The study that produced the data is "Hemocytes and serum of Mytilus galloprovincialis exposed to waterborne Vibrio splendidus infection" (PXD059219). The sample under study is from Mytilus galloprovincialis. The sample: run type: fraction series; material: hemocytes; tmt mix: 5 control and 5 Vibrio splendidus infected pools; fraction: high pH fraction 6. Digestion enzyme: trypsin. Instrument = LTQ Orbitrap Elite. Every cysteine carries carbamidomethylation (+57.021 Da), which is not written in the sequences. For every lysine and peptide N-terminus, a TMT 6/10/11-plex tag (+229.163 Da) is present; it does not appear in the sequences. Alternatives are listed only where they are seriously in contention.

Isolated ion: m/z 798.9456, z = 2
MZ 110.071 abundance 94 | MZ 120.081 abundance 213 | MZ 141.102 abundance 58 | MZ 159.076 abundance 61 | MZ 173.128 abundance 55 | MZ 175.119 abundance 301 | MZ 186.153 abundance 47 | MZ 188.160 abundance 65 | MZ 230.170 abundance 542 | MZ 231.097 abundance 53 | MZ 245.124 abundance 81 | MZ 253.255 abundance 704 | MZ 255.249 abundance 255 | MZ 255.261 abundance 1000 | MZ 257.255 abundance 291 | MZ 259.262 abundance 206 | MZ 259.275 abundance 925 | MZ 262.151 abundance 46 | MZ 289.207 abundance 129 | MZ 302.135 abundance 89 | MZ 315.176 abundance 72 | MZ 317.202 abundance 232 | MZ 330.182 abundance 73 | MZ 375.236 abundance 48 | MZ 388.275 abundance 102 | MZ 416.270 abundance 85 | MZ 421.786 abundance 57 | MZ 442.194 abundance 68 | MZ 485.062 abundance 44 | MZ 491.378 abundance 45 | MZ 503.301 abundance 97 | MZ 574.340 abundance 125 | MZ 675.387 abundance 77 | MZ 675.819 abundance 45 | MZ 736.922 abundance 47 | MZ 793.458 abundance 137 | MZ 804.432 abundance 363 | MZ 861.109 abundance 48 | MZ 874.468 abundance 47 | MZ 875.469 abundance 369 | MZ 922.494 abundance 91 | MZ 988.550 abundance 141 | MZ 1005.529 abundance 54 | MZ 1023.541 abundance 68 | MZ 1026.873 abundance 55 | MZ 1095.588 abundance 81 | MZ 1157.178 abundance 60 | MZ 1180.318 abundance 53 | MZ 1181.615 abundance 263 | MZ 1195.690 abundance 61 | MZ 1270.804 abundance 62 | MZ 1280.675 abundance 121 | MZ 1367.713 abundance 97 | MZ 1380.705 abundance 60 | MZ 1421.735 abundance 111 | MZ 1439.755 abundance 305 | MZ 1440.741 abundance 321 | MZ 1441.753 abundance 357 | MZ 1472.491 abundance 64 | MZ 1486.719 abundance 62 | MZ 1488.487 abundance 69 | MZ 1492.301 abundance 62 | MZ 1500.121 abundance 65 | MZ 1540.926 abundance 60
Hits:
1) SVSATEALFSLSR: 0.99
Modifications: only the fixed ones
Elemental formula: C67[13C]4H118N17[15N]O23
Precursor mass error: +2.8 ppm
Share of listed intensity explained: 37%
Bonds covered: 11 of 12
From protein: WD repeat and coiled-coil-containing protein (MGAL_10B092318, A0A8B6GRE2)
Position in protein: 408-420
Protein's organism: Mytilus galloprovincialis
Order taken from the database: F9-S10
Peak labels:
175.119: y1
262.151: y2
375.236: y3
793.458: y7
922.494: y8
1023.541: y9
1181.615: y11
1280.675: y12
317.202: b1
416.270: b2
503.301: b3
574.340: b4
675.387: b5
804.432: b6
875.469: b7
988.550: b8
245.124: y2-NH3
1005.529: y9-H2O
289.207: a1
388.275: a2
302.135: internal-ATE
120.081: F immonium
230.170: cleaved tag